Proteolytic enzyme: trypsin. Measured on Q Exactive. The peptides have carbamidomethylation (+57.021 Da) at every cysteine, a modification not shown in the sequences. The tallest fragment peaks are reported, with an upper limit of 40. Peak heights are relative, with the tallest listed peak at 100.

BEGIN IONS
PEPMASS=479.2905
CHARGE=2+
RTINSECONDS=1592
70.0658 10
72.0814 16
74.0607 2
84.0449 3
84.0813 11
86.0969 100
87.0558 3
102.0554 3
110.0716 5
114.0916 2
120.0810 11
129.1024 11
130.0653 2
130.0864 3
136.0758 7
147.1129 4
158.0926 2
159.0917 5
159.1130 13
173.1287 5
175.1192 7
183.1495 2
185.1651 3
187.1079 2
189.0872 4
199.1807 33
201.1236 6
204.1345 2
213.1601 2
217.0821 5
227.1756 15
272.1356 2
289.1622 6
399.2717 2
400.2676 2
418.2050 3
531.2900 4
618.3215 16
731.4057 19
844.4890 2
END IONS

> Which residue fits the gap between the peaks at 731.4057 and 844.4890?
Observed 113.0833, residue mass 113.0841, matched to leucine or isoleucine (L/I).

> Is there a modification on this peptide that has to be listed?
No reportable modification.

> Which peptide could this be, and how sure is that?
1) LLLSIENR, 0.99

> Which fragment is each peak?
y1: 175.1192
y2: 289.1622
y3: 418.2050
y4: 531.2900
y5: 618.3215
y6: 731.4057
y7: 844.4890
b2: 227.1756
y1-NH3: 158.0926
y2-NH3: 272.1356
a2: 199.1807
int(LS-CO): 173.1287
int(LS): 201.1236
imm(E-H2O): 84.0449
imm(L/I): 86.0969
imm(N): 87.0558
imm(E): 102.0554

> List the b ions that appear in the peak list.
b2.

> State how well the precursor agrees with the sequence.
Using the theoretical m/z of 479.2900, one obtains an error of +1.0 ppm.

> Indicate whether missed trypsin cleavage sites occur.
None were missed.

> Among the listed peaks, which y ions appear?
y1, y2, y3, y4, y5, y6 and y7.